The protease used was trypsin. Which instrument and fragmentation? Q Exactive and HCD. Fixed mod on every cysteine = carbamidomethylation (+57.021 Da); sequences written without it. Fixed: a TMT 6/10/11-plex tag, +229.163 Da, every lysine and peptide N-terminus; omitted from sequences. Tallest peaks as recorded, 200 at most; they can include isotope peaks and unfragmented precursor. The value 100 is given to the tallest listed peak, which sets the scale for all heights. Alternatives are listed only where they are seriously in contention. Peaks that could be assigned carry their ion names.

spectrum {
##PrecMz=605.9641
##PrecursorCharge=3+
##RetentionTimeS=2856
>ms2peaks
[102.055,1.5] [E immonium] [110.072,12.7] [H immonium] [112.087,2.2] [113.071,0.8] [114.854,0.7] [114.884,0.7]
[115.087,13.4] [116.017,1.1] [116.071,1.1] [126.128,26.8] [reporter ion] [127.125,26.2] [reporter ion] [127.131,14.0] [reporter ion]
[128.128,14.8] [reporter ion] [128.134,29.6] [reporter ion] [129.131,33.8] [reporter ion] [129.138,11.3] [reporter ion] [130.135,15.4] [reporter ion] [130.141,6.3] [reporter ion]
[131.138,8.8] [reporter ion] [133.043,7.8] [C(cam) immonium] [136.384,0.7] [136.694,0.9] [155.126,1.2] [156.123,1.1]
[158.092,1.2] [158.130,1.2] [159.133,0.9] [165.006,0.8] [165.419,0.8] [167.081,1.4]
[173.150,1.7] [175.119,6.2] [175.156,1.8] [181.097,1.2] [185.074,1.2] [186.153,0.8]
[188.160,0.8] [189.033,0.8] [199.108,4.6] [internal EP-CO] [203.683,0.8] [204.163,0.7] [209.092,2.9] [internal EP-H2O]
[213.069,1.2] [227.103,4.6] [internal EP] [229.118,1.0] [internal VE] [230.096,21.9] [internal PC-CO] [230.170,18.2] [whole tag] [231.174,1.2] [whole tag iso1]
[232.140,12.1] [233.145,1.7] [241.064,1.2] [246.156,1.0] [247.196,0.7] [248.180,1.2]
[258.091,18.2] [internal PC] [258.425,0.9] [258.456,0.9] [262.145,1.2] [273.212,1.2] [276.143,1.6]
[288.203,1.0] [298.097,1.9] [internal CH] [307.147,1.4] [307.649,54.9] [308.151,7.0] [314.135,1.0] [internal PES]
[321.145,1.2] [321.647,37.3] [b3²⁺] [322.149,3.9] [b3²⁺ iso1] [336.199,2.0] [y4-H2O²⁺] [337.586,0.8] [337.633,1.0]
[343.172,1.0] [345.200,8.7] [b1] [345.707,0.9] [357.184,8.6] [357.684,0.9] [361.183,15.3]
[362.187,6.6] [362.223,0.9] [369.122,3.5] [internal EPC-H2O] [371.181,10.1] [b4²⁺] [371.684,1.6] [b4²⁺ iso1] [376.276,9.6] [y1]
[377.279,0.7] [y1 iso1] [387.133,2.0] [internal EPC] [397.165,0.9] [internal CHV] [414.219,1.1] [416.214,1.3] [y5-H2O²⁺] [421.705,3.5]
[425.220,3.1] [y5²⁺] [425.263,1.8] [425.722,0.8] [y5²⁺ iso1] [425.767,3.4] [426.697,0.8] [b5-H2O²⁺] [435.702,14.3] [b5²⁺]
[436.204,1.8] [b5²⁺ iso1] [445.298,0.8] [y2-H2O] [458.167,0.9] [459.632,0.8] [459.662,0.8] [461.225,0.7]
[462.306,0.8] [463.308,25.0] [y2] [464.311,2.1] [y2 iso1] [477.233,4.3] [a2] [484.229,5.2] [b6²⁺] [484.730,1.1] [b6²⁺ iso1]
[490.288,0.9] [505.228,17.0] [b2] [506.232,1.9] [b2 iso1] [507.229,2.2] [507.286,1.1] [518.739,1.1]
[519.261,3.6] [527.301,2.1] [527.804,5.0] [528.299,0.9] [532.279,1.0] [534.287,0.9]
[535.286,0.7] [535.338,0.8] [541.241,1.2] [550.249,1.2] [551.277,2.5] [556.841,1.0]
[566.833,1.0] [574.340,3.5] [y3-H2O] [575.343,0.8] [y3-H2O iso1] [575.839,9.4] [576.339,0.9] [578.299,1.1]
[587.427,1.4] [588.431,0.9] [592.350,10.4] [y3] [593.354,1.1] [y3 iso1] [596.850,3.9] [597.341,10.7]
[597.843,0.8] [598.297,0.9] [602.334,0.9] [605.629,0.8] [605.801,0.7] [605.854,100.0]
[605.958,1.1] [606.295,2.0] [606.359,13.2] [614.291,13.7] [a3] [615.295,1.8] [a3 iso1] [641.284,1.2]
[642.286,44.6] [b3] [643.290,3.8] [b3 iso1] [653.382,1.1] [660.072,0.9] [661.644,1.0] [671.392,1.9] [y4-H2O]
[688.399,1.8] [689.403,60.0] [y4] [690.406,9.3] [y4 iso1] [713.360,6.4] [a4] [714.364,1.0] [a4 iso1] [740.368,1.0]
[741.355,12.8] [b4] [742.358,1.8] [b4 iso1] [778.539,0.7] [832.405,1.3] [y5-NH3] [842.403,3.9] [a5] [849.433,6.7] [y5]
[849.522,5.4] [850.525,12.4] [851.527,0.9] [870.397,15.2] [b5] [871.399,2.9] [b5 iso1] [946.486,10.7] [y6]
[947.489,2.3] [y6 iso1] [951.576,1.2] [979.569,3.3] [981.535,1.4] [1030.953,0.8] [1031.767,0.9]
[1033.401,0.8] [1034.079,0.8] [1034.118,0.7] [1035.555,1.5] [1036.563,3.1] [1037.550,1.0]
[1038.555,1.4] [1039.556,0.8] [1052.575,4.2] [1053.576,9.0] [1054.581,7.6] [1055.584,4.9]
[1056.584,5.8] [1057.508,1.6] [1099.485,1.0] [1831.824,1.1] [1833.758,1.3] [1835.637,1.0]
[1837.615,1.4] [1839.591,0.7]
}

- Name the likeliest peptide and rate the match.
  DCHVEPCPESK
Conf.: near certain, 99%

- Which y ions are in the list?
  y1, y2, y3, y4, y5 and y6.